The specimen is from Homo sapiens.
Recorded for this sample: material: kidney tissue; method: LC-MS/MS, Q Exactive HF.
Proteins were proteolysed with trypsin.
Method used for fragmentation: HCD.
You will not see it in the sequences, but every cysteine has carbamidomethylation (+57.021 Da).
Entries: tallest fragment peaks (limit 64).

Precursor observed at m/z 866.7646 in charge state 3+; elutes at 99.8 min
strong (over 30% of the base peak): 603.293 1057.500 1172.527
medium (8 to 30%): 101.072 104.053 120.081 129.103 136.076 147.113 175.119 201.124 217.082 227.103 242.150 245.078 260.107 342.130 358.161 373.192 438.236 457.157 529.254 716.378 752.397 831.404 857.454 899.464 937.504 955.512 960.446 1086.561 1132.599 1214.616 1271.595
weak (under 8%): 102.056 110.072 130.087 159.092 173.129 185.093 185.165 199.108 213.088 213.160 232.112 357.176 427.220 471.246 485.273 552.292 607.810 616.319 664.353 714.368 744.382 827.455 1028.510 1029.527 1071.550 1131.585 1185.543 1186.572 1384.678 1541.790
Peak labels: imm. Q = 101.072, a1 = 102.056, imm. M = 104.053, y1 = 175.119, internal DP-CO = 185.093, internal LV-CO = 185.165, internal PE-CO = 199.108, internal DP = 213.088, internal LV = 213.160, a2 = 217.082, internal PE = 227.103, internal QM-CO = 232.112, internal LQ = 242.150, b2 = 245.078, internal QM = 260.107, internal DPE = 342.130, internal DLQ = 357.176, b3 = 358.161, internal LQM = 373.192, internal DPED = 457.157, b4 = 471.246, internal KDLQ = 485.273, y9++ = 529.254, y5 = 603.293, b10++ = 607.810, b11++ = 664.353, b6 = 714.368, y6 = 716.378, b7 = 827.455, y7 = 831.404, b8-H2O = 937.504, b8 = 955.512, y8 = 960.446, y9 = 1057.500, b9 = 1086.561, y10 = 1172.527, b10 = 1214.616, y11 = 1271.595, y12 = 1384.678, b13 = 1541.790
Peptide: EDLIKDLQMQLVDPEDIPAMER, near certain
PTMs: none
Elemental formula: C111H184N28O39S2
Theoretical neutral mass: 2597.2717 Da
Error: +0.1 ppm
Explained intensity: 74%
From protein: Myomegalin (PDE4DIP, Q5VU43)
Taxon: Homo sapiens